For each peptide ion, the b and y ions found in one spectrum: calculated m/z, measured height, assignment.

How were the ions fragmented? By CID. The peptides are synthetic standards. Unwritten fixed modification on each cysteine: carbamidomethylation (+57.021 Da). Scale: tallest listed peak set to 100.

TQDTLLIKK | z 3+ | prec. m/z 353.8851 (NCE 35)
147.113 5 y1
194.650 8 y3++
230.114 14 b2
251.192 7 y4++
275.208 4 y2
307.734 4 y5++
345.140 11 b3
358.257 3 y6++
388.292 17 y3
415.771 100 y7++
446.188 11 b4
457.271 3 b8++
479.800 25 y8++
501.376 14 y4
559.272 7 b5
614.460 2 y5

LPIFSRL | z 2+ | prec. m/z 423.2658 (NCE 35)
211.144 12 b2
318.197 8 y5++
324.228 5 b3
357.719 5 b6++
366.724 100 y6++
375.235 8 y3
471.297 1 b4
522.303 24 y4
635.388 27 y5
732.440 8 y6

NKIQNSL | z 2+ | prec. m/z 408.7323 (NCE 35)
132.102 9 y1
219.134 12 y2
242.648 3 b4++
243.145 48 b2
299.669 1 b5++
333.177 43 y3
343.185 45 b6++
351.711 11 y6++
356.229 23 b3
461.235 24 y4
484.288 54 b4
574.320 100 y5
598.331 17 b5
685.363 35 b6
702.414 4 y6

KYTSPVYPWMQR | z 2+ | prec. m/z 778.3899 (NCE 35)
292.166 9 b2
303.178 1 y2
393.213 4 b3
434.218 4 y3
440.710 2 y6++
480.245 10 b4
538.771 6 y8++
582.287 5 y9++
620.297 3 y4
632.811 2 y10++
676.366 9 b6
714.342 6 y11++
717.350 69 y5
839.430 25 b7
880.413 31 y6
936.483 1 b8
979.482 7 y7
1076.535 100 y8
1122.562 2 b9
1163.567 32 y9
1253.602 2 b10
1264.614 46 y10
1381.661 4 b11
1427.678 20 y11

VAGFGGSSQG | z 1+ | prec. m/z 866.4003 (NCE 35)
291.130 2 y3
375.203 2 b4
378.162 3 y4
432.224 3 b5
435.183 6 y5
489.246 8 b6
492.205 35 y6
576.278 12 b7
639.273 22 y7
663.310 13 b8
696.295 100 y8
767.332 10 y9
791.368 89 b9

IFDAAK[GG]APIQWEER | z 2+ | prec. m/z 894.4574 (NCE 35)
304.162 3 y2
376.187 6 b3
433.204 5 y3
447.224 3 b4
518.261 10 b5
619.283 16 y4
635.831 4 y9++
671.349 4 y10++
706.868 5 y11++
742.880 5 b12++
747.342 15 y5
760.399 37 b6
764.381 9 y12++
831.436 51 b7
837.915 24 y13++
860.426 3 y6
928.489 1 b8
957.479 100 y7
1028.516 78 y8
1041.573 9 b9
1169.631 6 b10
1270.654 21 y9
1341.691 6 y10
1355.711 4 b11
1412.728 1 y11
1484.753 2 b12
1527.755 1 y12
1613.796 2 b13

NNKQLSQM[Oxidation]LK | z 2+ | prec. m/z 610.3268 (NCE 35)
229.093 19 b2
260.197 12 y2
357.188 19 b3
368.207 4 y6++
407.232 19 y3
485.247 35 b4
496.284 100 y8++
535.291 27 y4
537.274 19 b9++
553.305 46 y9++
598.331 46 b5
622.323 77 y5
685.363 12 b6
735.407 85 y6
813.421 4 b7
863.466 96 y7
960.457 12 b8
991.560 19 y8
1073.541 15 b9

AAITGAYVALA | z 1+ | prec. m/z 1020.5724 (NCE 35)
648.335 5 b7
747.404 25 b8
765.414 2 y8
818.441 66 b9
878.498 2 y9
931.525 100 b10